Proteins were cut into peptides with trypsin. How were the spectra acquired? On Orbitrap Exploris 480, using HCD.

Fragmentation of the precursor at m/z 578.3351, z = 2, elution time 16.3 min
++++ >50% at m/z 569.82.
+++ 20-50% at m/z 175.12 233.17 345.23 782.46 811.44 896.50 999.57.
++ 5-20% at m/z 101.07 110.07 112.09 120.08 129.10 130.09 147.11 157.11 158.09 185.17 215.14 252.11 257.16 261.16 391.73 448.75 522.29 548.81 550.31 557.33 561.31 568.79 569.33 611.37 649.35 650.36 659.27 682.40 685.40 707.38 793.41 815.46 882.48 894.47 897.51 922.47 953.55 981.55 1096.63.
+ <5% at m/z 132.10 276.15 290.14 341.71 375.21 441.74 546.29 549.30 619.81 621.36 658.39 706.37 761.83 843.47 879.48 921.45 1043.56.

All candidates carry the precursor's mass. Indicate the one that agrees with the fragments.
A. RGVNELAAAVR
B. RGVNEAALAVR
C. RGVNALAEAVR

C, namely RGVNALAEAVR. Totals of matched b and y ions: 8 for A, 8 for B and 12 for C.

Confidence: secure
Fragment matches: 175.12 y1, 345.23 y3, 658.39 y6, 843.47 y8, 999.57 y10, 611.37 b6, 682.40 b7, 341.71 b7^2+, 811.44 b8, 882.48 b9, 441.74 b9^2+, 981.55 b10, 157.11 y1-18, 158.09 y1-17, 257.16 y2-17, 953.55 a10, 569.33 precursor-18^2+, 569.82 precursor-17^2+, 112.09 immonium R-17